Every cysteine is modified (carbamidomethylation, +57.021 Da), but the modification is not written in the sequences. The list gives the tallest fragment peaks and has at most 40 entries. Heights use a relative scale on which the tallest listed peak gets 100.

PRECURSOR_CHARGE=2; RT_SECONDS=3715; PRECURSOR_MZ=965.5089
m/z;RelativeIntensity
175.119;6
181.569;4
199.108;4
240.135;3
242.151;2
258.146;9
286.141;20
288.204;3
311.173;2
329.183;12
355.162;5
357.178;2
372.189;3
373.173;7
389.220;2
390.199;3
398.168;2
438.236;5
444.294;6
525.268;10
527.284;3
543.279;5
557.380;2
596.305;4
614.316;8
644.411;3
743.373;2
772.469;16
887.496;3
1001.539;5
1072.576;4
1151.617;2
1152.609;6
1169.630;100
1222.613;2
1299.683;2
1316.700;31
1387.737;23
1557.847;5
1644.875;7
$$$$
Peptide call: DK(ac)SK(ac)AFPANDQSLGVLR (90%)
Mods: acetylation on K2 and acetylation on K4 | Precursor error: +4.0 ppm | Bonds covered: 14 of 16 | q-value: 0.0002 | From protein: Coatomer subunit delta (RET2, P43621) | Location: 368-384 | Taxon: Saccharomyces cerevisiae | Neutral mass: 1929.003 Da
What each peak is: y_1 = 175.119, y_2 = 288.204, y_4 = 444.294, y_5 = 557.380, y_6 = 644.411, y_7 = 772.469, y_8 = 887.496, y_9 = 1001.539, y_10 = 1072.576, y_11 = 1169.630, y_12 = 1316.700, y_13 = 1387.737, y_14 = 1557.847, y_15 = 1644.875, b_2 = 286.141, b_3 = 373.173, b_4 = 543.279, b_5 = 614.316, y_11-H2O = 1151.617, y_11-NH3 = 1152.609, y_12-NH3 = 1299.683, b_3-H2O = 355.162, b_4-H2O = 525.268, b_5-H2O = 596.305, b_6-H2O = 743.373, a_2 = 258.146, int. K(ac)A = 242.151, int. SK(ac)A-H2O = 311.173, int. SK(ac)A = 329.183, int. K(ac)AF = 389.220, int. PAND = 398.168

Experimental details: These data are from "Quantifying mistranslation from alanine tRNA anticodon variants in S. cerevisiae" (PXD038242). Organism(s): Saccharomyces cerevisiae. Recorded for this sample: material: cells; medium: medium lacking leucine and uracil. Proteins were digested with trypsin. MS/MS on Orbitrap Eclipse, fragmentation by HCD.